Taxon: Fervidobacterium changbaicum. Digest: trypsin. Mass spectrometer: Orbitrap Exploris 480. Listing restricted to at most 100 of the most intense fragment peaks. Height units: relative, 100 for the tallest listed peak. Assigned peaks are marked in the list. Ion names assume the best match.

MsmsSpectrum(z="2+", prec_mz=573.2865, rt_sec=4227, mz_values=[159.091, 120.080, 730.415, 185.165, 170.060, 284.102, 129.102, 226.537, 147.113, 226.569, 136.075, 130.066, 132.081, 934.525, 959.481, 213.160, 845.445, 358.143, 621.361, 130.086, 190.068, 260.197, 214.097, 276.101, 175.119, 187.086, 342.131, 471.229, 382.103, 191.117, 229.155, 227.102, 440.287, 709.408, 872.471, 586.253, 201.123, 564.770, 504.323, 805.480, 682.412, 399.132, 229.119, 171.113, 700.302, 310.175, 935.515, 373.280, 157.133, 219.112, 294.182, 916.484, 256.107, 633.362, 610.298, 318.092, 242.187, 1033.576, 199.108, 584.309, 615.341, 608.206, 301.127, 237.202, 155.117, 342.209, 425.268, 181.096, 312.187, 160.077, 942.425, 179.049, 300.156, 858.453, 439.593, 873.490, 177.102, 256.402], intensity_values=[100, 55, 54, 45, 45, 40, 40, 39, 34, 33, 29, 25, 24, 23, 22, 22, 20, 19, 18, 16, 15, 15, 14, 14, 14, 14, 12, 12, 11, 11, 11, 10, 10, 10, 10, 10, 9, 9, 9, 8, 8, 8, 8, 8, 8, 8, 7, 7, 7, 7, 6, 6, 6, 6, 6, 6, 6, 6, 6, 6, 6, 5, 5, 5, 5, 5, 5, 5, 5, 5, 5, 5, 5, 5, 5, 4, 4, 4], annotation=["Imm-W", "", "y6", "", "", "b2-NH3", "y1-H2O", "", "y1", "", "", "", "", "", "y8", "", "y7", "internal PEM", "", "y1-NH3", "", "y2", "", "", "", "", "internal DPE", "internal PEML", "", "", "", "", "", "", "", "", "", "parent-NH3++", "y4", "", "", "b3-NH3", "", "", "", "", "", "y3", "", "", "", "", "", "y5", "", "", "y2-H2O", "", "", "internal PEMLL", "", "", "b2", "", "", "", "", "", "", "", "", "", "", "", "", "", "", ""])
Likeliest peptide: WNDPEMLLK - 99%
Mods: none
Elemental formula: C52H80N12O15S
Theoretical neutral mass: 1144.5587 Da
Error: -0.2 ppm
Matched intensity: 38%
Taxon: Fervidobacterium changbaicum
Precursor neutral mass: 1144.558 Da
Termini: one end was not made by the enzyme
Residues the ladder does not order: none